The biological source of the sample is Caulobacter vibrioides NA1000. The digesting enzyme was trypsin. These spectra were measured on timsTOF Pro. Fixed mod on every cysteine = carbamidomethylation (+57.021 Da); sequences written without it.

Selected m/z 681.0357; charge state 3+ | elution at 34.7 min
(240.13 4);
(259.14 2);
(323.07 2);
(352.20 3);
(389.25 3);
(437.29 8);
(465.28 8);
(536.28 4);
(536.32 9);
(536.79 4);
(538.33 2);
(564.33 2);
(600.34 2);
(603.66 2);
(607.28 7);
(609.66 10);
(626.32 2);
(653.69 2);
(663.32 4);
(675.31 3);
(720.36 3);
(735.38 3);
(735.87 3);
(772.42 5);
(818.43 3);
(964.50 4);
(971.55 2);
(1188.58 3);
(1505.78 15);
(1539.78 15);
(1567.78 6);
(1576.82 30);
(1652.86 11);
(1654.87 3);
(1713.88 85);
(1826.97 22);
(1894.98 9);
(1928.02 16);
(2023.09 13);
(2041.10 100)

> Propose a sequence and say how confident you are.
ITIHAFCARPETAALIEK
Confidence: 99%
Other possibilities: none

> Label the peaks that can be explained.
389.25,y3
971.55,y9
564.33,y10^2
1505.78,y13
1576.82,y14
1713.88,y15
1826.97,y16
609.66,y16^3
1928.02,y17
964.50,y17^2
465.28,b4
536.32,b5
1539.78,b14
1652.86,b15
1894.98,b17
818.43,b15-NH3^2
437.29,a4
2041.10,p
352.20,int TIH